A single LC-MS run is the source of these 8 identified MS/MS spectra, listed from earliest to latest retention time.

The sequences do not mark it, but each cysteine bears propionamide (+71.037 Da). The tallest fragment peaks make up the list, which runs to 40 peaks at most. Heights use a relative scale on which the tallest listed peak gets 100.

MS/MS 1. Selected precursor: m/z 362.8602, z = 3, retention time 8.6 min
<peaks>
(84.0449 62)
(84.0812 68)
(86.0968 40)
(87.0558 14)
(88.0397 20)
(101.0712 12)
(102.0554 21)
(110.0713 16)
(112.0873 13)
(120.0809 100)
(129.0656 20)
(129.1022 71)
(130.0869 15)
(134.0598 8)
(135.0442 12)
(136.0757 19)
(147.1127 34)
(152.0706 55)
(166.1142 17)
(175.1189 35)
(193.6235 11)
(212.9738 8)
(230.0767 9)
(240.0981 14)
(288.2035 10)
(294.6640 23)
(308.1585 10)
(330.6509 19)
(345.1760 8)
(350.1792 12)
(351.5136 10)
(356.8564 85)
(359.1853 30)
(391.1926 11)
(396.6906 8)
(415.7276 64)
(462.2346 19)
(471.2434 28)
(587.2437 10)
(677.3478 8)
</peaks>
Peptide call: QQLEQERR
Posterior probability: 99%
Close rivals: n/a
Mods: none; Calculated mass: 1085.5578 Da; Precursor error: +0.9 ppm; Explained intensity: 43%; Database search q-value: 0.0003; Source protein: Drebrin-like protein (DBNL, A6H7G2); Position in protein: 203-210; Species: Bos taurus; Neutral mass: 1085.559 Da
Ion assignments: 175.1189 -> y1; 166.1142 -> y2^2+; 294.6640 -> y4^2+; 359.1853 -> y5^2+; 415.7276 -> y6^2+; 350.1792 -> y5-18^2+; 471.2434 -> y7-17^2+; 240.0981 -> b2-17; 101.0712 -> a1; 356.8564 -> precursor-18^3+; 84.0449 -> immonium E-18; 86.0968 -> immonium L/I; 102.0554 -> immonium E; 112.0873 -> immonium R-17

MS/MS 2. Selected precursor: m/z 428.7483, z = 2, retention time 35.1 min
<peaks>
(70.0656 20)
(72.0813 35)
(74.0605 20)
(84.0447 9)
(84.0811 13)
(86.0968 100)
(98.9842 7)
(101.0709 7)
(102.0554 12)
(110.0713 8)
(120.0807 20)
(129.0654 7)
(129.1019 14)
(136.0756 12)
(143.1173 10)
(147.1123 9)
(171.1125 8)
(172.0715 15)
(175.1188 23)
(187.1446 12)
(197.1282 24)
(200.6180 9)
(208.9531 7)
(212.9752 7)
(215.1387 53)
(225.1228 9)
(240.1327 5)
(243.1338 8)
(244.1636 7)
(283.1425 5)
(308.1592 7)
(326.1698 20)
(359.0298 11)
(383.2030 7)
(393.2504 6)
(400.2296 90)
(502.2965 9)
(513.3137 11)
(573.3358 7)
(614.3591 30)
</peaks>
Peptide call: EITLPQR
Posterior probability: 98%
Close rivals: n/a
Mods: none; Calculated mass: 855.4814 Da; Precursor error: +0.7 ppm; Explained intensity: 60%; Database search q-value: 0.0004; Source protein: Beta-glucuronidase (GUSB, A3KMY8); Position in protein: 105-111; Species: Bos taurus; Neutral mass: 855.482 Da
Ion assignments: 175.1188 -> y1; 400.2296 -> y3; 513.3137 -> y4; 614.3591 -> y5; 243.1338 -> b2; 383.2030 -> y3-17; 225.1228 -> b2-18; 326.1698 -> b3-18; 102.0554 -> a1; 215.1387 -> a2; 70.0656 -> immonium P; 74.0605 -> immonium T; 84.0447 -> immonium E-18; 86.0968 -> immonium L/I; 101.0709 -> immonium Q

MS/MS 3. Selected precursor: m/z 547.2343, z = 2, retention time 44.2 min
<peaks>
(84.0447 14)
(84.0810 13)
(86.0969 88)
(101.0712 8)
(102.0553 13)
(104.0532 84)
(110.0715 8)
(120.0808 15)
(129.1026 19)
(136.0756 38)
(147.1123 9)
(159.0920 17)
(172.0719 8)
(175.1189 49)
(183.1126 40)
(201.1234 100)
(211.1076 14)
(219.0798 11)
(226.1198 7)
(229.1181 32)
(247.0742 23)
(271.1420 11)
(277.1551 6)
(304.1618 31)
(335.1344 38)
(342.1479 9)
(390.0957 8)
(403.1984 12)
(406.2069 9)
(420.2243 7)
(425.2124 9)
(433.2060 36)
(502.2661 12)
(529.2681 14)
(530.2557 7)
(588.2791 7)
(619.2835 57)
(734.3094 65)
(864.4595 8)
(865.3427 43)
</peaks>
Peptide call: EVMDWEER
Posterior probability: 99%
Close rivals: n/a
Mods: none; Calculated mass: 1092.4546 Da; Precursor error: -0.5 ppm; Explained intensity: 60%; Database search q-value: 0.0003; Source protein: Stress-activated protein kinase JNK (MAPK9, A0A3Q1LJU7); Position in protein: 359-366; Species: Bos taurus; Neutral mass: 1092.454 Da
Ion assignments: 175.1189 -> y1; 304.1618 -> y2; 433.2060 -> y3; 619.2835 -> y4; 734.3094 -> y5; 865.3427 -> y6; 229.1181 -> b2; 211.1076 -> b2-18; 342.1479 -> b3-18; 102.0553 -> a1; 201.1234 -> a2; 219.0798 -> internal MD-28; 247.0742 -> internal MD; 84.0447 -> immonium E-18; 104.0532 -> immonium M; 159.0920 -> immonium W

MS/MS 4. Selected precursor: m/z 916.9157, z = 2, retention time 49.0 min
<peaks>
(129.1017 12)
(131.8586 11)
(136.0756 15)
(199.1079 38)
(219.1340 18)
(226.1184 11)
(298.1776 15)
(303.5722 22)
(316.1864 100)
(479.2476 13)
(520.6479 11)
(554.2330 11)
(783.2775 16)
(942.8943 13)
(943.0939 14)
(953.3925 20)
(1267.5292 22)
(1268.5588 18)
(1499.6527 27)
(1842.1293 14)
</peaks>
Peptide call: DQNNHCGIATAASYPTV
Posterior probability: 90%
Close rivals: n/a
Mods: only the fixed ones; Calculated mass: 1831.8159 Da; Precursor error: +0.5 ppm; Explained intensity: 70%; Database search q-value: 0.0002; Neutral mass: 1831.817 Da
Ion assignments: 219.1340 -> y2; 316.1864 -> y3; 479.2476 -> y4; 783.2775 -> b6; 953.3925 -> b8; 1267.5292 -> b12; 298.1776 -> y3-18; 554.2330 -> b10-18^2+; 1499.6527 -> b14-18; 199.1079 -> internal PT; 136.0756 -> immonium Y

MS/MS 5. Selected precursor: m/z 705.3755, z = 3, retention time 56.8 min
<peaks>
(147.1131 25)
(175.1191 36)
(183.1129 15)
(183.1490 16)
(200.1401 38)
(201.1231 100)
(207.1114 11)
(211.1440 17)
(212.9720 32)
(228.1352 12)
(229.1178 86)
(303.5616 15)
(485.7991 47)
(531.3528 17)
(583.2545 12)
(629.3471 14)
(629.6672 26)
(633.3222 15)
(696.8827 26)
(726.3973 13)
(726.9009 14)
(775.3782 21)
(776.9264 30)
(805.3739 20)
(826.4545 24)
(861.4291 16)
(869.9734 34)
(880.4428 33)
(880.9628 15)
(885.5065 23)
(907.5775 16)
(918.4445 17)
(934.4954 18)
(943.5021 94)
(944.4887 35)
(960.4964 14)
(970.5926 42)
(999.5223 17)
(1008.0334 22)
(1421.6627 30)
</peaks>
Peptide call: VEFSVTHTQDPDKVISALK
Posterior probability: 99%
Close rivals: n/a
Mods: none; Calculated mass: 2113.1055 Da; Precursor error: -0.4 ppm; Explained intensity: 53%; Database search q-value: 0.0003; Source protein: NIF3-like protein 1 (NIF3L1, Q05B89); Position in protein: 169-187; Species: Bos taurus; Neutral mass: 2113.105 Da
Ion assignments: 147.1131 -> y1; 531.3528 -> y5; 970.5926 -> y9; 485.7991 -> y9^2+; 726.3973 -> y13^2+; 776.9264 -> y14^2+; 826.4545 -> y15^2+; 869.9734 -> y16^2+; 943.5021 -> y17^2+; 1008.0334 -> y18^2+; 229.1178 -> b2; 934.4954 -> y17-18^2+; 999.5223 -> y18-17^2+; 201.1231 -> a2; 726.9009 -> y13^2+ isotope

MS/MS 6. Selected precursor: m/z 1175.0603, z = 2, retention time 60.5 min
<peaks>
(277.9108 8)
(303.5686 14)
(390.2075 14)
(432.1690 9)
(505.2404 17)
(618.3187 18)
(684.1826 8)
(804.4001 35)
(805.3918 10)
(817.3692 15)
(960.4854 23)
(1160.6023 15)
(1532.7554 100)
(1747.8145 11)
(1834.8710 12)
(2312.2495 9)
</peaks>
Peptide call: VASEQSSQPTCTVGVWIDAGSR
Posterior probability: 90%
Close rivals: n/a
Mods: only the fixed ones; Calculated mass: 2348.1067 Da; Precursor error: -0.3 ppm; Explained intensity: 84%; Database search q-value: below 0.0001; Source protein: Cytochrome b-c1 complex subunit 1, mitochondrial (UQCRC1, P31800); Position in protein: 59-80; Species: Bos taurus; Neutral mass: 2348.106 Da
Ion assignments: 390.2075 -> y4; 505.2404 -> y5; 618.3187 -> y6; 804.4001 -> y7; 960.4854 -> y9; 1160.6023 -> y11; 1532.7554 -> y14; 1747.8145 -> y16; 1834.8710 -> y17; 817.3692 -> b8; 432.1690 -> internal SEQS

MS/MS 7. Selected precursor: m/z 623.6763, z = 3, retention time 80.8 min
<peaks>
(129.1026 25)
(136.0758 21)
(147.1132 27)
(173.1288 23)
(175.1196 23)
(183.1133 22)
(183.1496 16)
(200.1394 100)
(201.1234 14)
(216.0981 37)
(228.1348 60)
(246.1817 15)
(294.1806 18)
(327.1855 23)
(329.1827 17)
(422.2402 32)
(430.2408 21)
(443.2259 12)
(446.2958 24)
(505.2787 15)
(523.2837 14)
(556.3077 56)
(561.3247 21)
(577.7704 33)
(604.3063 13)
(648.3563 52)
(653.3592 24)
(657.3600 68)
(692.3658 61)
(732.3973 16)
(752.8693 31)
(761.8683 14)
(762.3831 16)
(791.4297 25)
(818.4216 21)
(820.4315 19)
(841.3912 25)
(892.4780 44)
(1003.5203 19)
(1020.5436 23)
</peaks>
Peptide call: NLSQLPPVQTVMDSLVK
Posterior probability: 99%
Close rivals: n/a
Mods: none; Calculated mass: 1868.0077 Da; Precursor error: -0.4 ppm; Explained intensity: 73%; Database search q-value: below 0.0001; Source protein: Hydroxyacid-oxoacid transhydrogenase, mitochondrial (ADHFE1, A6QP15); Position in protein: 82-98; Species: Bos taurus; Neutral mass: 1868.007 Da
Ion assignments: 147.1132 -> y1; 246.1817 -> y2; 446.2958 -> y4; 561.3247 -> y5; 692.3658 -> y6; 791.4297 -> y7; 892.4780 -> y8; 1020.5436 -> y9; 657.3600 -> y12^2+; 228.1348 -> b2; 443.2259 -> b4; 556.3077 -> b5; 653.3592 -> b6; 129.1026 -> y1-18; 1003.5203 -> y9-17; 648.3563 -> y12-18^2+; 732.3973 -> b7-18; 200.1394 -> a2; 173.1288 -> internal LS-28; 183.1133 -> internal LS-18; 201.1234 -> internal LS; 216.0981 -> internal SQ; 294.1806 -> internal PPV; 329.1827 -> internal LSQ; 422.2402 -> internal PPVQ

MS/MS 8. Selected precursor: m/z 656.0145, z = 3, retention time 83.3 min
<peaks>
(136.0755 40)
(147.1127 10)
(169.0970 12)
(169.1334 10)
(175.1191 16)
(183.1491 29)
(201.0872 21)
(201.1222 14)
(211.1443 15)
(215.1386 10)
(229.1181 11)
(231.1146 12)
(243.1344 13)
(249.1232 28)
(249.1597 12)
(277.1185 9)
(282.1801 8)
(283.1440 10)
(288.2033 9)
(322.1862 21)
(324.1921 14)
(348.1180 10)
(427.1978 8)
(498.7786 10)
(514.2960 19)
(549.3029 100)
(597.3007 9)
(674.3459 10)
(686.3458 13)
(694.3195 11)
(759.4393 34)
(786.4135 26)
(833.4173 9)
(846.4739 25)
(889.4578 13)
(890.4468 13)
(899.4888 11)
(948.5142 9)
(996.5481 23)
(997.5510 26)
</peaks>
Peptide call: EFPALGAFSSLSPIPGFTK
Posterior probability: 90%
Close rivals: n/a
Mods: none; Calculated mass: 1965.0248 Da; Precursor error: -1.6 ppm; Explained intensity: 36%; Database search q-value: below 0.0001; Source protein: Malonyl-CoA decarboxylase, mitochondrial (MLYCD, A5PJC5); Position in protein: 324-342; Species: Bos taurus; Neutral mass: 1965.022 Da
Ion assignments: 147.1127 -> y1; 549.3029 -> y5; 759.4393 -> y7; 846.4739 -> y8; 277.1185 -> b2; 686.3458 -> b7; 833.4173 -> b8; 427.1978 -> b4-18; 597.3007 -> b6-18; 249.1232 -> a2; 282.1801 -> internal PAL
Likely interfering peptide: DSYIEVFLPLGSQPELR (3+, m/z 655.01): 175.1191 -> y1; 288.2033 -> y2; 514.2960 -> y4; 786.4135 -> y7; 899.4888 -> y8; 996.5481 -> y9

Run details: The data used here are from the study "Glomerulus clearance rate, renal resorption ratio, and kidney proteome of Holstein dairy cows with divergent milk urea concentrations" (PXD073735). The sample analysed here came from Bos taurus. The study asks why Holstein dairy cows with high milk urea concentrations have lower renal clearance of urea, uric acid and creatinine. It compares renal clearance and the kidney cortex and medulla proteome of 9 high-milk-urea cows with 9 low-milk-urea cows kept on the same diet. Experimental condition: strain: German Holstein; material: kidney cortex and medulla; medium: total mixed ration, 15% crude protein. The digesting enzyme was trypsin. Instrument = Q Exactive HF.